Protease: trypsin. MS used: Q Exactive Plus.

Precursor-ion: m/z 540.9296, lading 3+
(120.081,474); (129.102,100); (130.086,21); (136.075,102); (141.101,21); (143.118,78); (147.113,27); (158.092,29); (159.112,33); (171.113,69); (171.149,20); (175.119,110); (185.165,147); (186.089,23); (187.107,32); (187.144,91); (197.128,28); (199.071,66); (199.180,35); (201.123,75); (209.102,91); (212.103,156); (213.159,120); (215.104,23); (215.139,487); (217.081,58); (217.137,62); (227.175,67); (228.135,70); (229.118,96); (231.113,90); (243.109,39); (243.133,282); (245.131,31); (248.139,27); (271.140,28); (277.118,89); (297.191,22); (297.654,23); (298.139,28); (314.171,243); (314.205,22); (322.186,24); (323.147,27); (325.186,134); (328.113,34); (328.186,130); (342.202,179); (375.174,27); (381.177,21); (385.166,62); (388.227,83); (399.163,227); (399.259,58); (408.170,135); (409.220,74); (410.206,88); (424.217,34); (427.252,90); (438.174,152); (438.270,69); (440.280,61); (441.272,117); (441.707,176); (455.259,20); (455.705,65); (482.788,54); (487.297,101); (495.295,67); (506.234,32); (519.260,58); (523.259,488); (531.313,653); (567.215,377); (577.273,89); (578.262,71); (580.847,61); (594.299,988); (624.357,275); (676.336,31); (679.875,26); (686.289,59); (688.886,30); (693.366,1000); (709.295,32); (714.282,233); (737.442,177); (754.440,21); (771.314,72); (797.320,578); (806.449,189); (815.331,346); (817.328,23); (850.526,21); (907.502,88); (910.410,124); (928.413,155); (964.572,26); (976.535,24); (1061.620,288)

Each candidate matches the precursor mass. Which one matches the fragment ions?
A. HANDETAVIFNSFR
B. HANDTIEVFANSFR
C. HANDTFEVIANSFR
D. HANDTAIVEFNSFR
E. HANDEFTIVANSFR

Answer: E (HANDEFTIVANSFR).

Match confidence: near certain
Ion assignments:
immonium F: 120.081
internal VA-CO: 143.118
y1-NH3: 158.092
internal VA: 171.113
y1: 175.119
internal IV-CO: 185.165
internal AN: 186.089
internal TI-CO: 187.144
internal TI-H2O: 197.128
b2: 209.102
internal IV: 213.159
internal TI: 215.139
internal EF: 277.118
y5 2+: 297.654
internal TIV: 314.205
y2: 322.186
b3: 323.147
b7-H2O 2+: 399.163
b7 2+: 408.170
y3: 409.220
b4: 438.174
b8-H2O 2+: 455.705
y4-NH3: 506.234
y4: 523.259
b5: 567.215
y5-NH3: 577.273
y5: 594.299
y6-NH3: 676.336
a6: 686.289
y6: 693.366
b6: 714.282
b7-H2O: 797.320
y7: 806.449
b7: 815.331
y8: 907.502
b8-H2O: 910.410
b8: 928.413